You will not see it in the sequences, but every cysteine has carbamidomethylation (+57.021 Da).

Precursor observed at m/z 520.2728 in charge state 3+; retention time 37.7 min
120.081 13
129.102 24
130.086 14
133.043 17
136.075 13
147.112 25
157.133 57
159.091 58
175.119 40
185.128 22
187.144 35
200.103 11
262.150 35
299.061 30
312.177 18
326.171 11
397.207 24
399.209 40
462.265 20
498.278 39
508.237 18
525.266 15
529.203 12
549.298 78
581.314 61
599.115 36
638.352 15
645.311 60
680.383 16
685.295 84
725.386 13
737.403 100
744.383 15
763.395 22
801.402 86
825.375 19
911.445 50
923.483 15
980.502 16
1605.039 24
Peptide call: KPSPIDSADVSSLSR (prob. 98%)
Calculated monoisotopic mass: 1557.7999 Da | Error: -2.1 ppm | Share of listed intensity explained: 22% | Cleavages seen: 8 of 14 | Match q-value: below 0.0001 | Taxon: Schistosoma mansoni | Precursor neutral mass: 1557.797 Da | Stretches of unproven order: K1-D6, S12-L13
Peak annotations: {"175.119": "y1", "262.150": "y2", "462.265": "y4", "549.298": "y5", "763.395": "y7", "638.352": "b6", "725.386": "b7", "911.445": "b9", "326.171": "PID internal"}
Likely interfering peptide: LAQDSGWGVM(ox)VSHR, 3+, precursor 520.25. Ions: b2 185.128, y2 312.177, y3 399.209, y4 498.278, y5 645.311, y6 744.383, y7 801.402

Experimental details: The sample derives from Schistosoma mansoni. Sample conditions: material: esophageal fragment of adult worm; time: adult, 45 days after mouse infection. enzyme=trypsin. Instrument for these spectra: Q Exactive HF.